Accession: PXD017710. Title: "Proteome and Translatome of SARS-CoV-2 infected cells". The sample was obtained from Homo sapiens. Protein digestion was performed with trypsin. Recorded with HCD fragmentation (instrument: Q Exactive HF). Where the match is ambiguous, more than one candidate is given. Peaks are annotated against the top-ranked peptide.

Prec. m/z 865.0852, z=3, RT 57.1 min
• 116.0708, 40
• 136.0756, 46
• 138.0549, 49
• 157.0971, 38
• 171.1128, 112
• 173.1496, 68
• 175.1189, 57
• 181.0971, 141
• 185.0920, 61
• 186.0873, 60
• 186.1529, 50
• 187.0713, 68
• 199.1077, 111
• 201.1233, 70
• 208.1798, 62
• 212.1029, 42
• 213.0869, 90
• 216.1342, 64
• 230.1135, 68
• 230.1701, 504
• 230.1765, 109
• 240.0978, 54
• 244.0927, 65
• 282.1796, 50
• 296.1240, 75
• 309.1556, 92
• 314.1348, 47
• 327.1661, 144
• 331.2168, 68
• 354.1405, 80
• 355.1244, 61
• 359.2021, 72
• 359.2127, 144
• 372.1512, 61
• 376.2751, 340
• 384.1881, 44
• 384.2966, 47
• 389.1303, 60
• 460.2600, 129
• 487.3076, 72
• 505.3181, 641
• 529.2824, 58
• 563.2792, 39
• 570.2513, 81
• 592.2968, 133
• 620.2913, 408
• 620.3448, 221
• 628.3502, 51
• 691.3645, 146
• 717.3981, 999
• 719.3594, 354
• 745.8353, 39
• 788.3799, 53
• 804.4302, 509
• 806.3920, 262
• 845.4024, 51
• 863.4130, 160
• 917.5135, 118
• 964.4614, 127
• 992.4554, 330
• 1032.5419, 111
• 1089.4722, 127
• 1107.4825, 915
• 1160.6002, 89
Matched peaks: 376.2751 y1, 505.3181 y2, 620.3448 y3, 717.3981 y4, 359.2021 y4++, 804.4302 y5, 917.5135 y6, 1032.5419 y7, 1160.6002 y9, 359.2127 b1, 460.2600 b2, 620.2913 b3, 719.3594 b4, 806.3920 b5, 863.4130 b6, 992.4554 b7, 1107.4825 b8, 487.3076 y2-H2O, 788.3799 b5-H2O, 845.4024 b6-H2O, 1089.4722 b8-H2O, 331.2168 a1, 592.2968 a3, 691.3645 a4, 964.4614 a7, 157.0971 internal SP-CO, 171.1128 internal PT-CO, 181.0971 internal PT-H2O, 185.0920 internal SP, 186.0873 internal QG, 187.0713 internal GE, 199.1077 internal PT, 201.1233 internal LS, 212.1029 internal TQ-H2O, 213.0869 internal DP, 230.1135 internal TQ, 244.0927 internal GAD, 296.1240 internal DPT-H2O, 309.1556 internal PTQ-H2O, 314.1348 internal DPT, 327.1661 internal PTQ, 372.1512 internal QGAD, 384.1881 internal PTQG, 389.1303 internal SGED, 570.2513 internal PTQGAD, 230.1701 tag ion
Sequence: [TMT6plex]-ETC[Carbamidomethyl]VSGEDPTQGADLSPDEK[TMT6plex] [99%]
Mass error: +2.7 ppm | Bonds covered: 16 of 19 | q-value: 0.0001 | From protein: A-kinase anchor protein 12 (AKAP12, Q02952) | Species: Homo sapiens | Neutral mass: 2592.234 Da